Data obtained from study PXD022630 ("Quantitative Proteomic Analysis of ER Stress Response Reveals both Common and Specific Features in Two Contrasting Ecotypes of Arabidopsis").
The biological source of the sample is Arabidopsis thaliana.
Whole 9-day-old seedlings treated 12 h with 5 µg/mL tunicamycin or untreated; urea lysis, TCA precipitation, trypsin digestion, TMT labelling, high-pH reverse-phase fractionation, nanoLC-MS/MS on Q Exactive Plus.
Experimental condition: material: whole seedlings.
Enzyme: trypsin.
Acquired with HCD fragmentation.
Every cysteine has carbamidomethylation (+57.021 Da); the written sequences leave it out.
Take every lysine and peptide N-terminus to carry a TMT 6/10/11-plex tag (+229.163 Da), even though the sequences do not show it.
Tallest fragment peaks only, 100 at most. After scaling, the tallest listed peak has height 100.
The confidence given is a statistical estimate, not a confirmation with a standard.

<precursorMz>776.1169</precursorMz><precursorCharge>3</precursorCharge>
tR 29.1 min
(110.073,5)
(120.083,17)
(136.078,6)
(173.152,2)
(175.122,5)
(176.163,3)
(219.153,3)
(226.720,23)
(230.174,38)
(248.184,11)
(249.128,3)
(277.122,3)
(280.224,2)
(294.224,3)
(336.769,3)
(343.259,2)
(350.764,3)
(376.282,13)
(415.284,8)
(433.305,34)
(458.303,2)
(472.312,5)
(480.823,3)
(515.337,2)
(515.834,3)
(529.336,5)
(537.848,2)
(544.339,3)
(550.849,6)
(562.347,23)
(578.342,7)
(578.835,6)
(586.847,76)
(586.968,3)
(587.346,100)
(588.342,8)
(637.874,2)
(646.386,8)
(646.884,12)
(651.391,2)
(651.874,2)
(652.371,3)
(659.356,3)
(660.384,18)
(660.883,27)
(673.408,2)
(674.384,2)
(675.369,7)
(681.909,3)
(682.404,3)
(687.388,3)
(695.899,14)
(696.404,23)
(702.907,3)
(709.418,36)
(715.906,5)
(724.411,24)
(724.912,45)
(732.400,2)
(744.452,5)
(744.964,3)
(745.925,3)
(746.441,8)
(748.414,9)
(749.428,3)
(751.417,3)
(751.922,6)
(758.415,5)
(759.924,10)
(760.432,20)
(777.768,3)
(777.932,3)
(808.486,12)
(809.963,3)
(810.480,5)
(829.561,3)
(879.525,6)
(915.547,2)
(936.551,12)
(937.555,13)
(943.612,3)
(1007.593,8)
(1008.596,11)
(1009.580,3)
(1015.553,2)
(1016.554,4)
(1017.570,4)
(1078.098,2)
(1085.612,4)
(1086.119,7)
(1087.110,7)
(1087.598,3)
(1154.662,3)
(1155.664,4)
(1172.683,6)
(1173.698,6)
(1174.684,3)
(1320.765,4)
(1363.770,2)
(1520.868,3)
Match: KLENNDFAGAVFEGK
Estimated confidence: secure, 99%
Monoisotopic mass: 2325.2937 Da
Explained intensity: 64%
Cleavages seen: 14 of 14
Neutral mass: 2325.329 Da
Order not fixed by the main ion series: none
Assignments: {"120.083": "immonium F", "230.174": "intact tag", "249.128": "internal-FE-CO", "277.122": "internal-FE", "294.224": "b1++", "350.764": "b2++", "376.282": "y1", "415.284": "b3++", "433.305": "y2", "472.312": "b4++", "529.336": "b5++", "544.339": "y3-H2O", "562.347": "y3", "578.342": "b6-NH3++", "578.835": "b6-NH3++ isotope", "586.847": "b6++", "587.346": "b6++ isotope", "651.874": "b7-NH3++", "652.371": "b7-NH3++ isotope", "660.384": "b7++", "660.883": "b7++ isotope", "687.388": "b8-NH3++", "695.899": "b8++", "696.404": "b8++ isotope", "709.418": "y4", "715.906": "b9-NH3++", "724.411": "b9++", "751.417": "b10-NH3++", "759.924": "b10++", "808.486": "y5", "829.561": "b3", "879.525": "y6", "936.551": "y7", "937.555": "y7 isotope", "943.612": "b4", "1007.593": "y8", "1154.662": "y9", "1155.664": "b6-NH3", "1172.683": "b6", "1173.698": "b6 isotope", "1174.684": "b6 2nd isotope"}